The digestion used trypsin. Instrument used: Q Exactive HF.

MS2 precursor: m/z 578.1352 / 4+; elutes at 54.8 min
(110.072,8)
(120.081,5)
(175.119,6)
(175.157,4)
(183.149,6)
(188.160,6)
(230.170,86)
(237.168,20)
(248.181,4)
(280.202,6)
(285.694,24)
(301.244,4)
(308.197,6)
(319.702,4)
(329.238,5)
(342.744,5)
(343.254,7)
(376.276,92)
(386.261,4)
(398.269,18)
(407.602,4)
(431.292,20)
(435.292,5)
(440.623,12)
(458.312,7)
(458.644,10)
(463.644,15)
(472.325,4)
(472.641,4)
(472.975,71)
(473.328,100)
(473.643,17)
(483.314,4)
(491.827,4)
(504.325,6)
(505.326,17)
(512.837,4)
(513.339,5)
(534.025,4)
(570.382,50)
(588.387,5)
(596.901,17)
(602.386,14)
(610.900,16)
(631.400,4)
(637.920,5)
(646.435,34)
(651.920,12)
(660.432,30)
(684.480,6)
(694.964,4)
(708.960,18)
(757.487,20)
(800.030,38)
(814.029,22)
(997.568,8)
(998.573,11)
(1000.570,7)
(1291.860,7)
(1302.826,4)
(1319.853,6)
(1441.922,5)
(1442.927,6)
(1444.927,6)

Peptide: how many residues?
15 residues long.

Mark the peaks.
y1 +K[TMT6plex] 376.276 | y2 +P 473.328 | y2++ 237.168 | y3 +P 570.382 | y3++ 285.694 | b2 +[TMT6plex]-PK[TMT6plex] 684.480 | b2++ 342.744 | b5++ +PSR 512.837 | b7++ +PV 610.900 | b7+++ 407.602 | b8 +V 1319.853 | b8++ 660.432 | b8+++ 440.623 | b9++ +P 708.960 | b9+++ 472.975 | b10++ +P 757.487 | b10+++ 505.326 | b11++ +L 814.029 | b5-NH3++ 504.325 | b7-NH3++ 602.386 | b8-NH3 1302.826 | b8-NH3++ 651.920 | a8 1291.860 | int(PPL) 308.197 | cleaved tag 230.170 | b5++ isotope 513.339

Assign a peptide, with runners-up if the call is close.
[TMT6plex]-PK[TMT6plex]PSRPVVPPLIPPK[TMT6plex]
Chance of being right: 99%